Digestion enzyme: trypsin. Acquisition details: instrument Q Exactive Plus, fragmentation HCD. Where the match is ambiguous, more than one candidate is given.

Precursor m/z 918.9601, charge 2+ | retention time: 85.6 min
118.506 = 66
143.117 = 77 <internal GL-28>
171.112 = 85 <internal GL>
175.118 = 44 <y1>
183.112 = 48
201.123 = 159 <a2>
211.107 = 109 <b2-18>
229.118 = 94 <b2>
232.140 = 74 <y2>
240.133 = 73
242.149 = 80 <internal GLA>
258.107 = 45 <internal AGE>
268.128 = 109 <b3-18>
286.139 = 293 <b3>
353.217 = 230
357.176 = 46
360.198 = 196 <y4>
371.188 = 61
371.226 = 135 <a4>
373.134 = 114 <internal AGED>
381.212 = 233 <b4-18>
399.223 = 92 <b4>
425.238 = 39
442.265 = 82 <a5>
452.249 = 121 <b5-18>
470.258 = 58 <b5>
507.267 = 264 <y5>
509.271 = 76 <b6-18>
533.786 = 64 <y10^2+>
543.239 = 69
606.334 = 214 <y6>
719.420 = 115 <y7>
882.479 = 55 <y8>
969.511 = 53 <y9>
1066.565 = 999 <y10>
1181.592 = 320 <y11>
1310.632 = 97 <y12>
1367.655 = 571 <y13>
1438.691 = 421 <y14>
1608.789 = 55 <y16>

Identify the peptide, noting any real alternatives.
  EVGLAGEDPSYIVFGAGR	high, 99%

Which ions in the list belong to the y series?
y1, y2, y4, y5, y6, y7, y8, y9, y10, y11, y12, y13, y14 and y16.

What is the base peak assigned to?
Peak at m/z 1066.565, assigned y10: the last 10 residues (PSYIVFGAGR), charge 1+.